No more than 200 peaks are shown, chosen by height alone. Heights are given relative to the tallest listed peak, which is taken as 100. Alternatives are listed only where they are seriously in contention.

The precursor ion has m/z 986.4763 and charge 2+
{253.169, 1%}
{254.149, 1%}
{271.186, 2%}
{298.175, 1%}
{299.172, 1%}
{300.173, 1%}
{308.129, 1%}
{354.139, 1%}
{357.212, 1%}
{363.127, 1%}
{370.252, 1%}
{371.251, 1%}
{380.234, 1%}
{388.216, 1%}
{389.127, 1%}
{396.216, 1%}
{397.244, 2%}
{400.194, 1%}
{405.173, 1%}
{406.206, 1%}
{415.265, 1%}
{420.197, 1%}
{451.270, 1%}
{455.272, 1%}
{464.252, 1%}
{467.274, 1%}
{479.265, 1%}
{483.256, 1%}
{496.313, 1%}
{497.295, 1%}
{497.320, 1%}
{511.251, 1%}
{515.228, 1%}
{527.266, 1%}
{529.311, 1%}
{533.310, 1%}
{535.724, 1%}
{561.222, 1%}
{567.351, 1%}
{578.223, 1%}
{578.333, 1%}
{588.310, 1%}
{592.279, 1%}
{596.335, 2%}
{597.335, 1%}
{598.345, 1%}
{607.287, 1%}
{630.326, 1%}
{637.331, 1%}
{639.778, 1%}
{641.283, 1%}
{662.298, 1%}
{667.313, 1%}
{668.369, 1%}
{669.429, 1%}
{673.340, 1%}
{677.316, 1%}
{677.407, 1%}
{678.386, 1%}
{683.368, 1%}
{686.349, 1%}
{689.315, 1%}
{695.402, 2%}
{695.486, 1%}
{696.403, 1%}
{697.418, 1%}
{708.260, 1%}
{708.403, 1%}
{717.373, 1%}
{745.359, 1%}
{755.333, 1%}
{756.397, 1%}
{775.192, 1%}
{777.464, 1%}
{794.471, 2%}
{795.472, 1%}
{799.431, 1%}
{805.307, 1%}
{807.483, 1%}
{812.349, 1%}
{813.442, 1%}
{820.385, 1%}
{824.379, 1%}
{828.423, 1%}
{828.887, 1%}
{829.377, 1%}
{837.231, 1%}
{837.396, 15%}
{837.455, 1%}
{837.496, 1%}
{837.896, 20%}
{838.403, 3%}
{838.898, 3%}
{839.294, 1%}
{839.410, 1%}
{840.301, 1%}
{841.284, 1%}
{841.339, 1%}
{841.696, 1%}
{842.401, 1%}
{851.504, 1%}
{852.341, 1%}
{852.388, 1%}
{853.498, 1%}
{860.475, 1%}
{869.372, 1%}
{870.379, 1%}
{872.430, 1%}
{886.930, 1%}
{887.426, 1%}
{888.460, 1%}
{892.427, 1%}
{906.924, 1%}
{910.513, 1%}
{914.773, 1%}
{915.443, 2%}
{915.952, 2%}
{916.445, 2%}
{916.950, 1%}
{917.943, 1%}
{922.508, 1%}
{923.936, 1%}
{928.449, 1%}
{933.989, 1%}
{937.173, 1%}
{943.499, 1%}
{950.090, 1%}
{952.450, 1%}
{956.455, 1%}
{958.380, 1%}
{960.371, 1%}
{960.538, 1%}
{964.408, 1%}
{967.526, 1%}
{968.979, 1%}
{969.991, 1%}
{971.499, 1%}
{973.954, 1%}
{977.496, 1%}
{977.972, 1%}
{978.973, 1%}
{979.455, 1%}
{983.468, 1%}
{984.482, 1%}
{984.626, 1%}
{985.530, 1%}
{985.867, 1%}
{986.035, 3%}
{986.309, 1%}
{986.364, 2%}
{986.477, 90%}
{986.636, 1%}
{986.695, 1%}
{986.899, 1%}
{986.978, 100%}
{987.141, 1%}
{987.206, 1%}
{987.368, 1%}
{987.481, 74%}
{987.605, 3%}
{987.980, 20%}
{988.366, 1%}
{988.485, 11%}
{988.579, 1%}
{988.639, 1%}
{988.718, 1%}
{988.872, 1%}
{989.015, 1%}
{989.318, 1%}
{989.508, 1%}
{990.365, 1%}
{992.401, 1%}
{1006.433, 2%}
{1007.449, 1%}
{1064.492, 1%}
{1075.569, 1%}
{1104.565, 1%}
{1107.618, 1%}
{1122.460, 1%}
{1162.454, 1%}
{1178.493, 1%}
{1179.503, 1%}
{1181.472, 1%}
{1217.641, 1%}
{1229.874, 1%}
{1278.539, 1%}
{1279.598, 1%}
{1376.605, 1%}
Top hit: AAGVPSIVVGDHNYGEGSSR, 99%
Precursor mass error: -3.3 ppm; Observed mass: 1970.938 Da; Residues whose order the peaks leave open: P5-S6, G15-E16, G17-R20
Fragment assignments:
  406.206 y4
  592.279 y6
  755.333 y7
  869.372 y8
  1006.433 y9
  1178.493 y11
  1376.605 y13
  745.359 y14(2+)
  837.396 y16(2+)
  886.930 y17(2+)
  915.443 y18(2+)
  299.172 b4
  483.256 b6
  596.335 b7
  695.402 b8
  794.471 b9
  851.504 b10
  1217.641 b13
  852.341 y8-17
  828.887 y16-17(2+)
  906.924 y18-17(2+)
  578.333 b7-18
  677.407 b8-18
  977.972 parent-17(2+)
  986.477 parent(2+)
  254.149 internal GVP
  298.175 internal PSI
  397.244 internal VPSI
  496.313 internal PSIVV
  497.320 internal PSIVV 13C
  597.335 b7 13C
  696.403 b8 13C
  795.472 b9 13C
  837.896 y16(2+) 13C
  838.403 y16(2+) 13C2
  838.898 y16(2+) 13C3
  887.426 y17(2+) 13C
  915.952 y18(2+) 13C
  916.445 y18(2+) 13C2
  916.950 y18(2+) 13C3
  1179.503 y11 13C

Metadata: The biological source of the sample is Flavobacterium sp. F52. Conditions of this sample: strain: DSM2064 (UW101); material: whole cells; medium: minimal A medium with glucose. Proteins were subjected to digestion with trypsin. What were the spectra measured on? Orbitrap Fusion.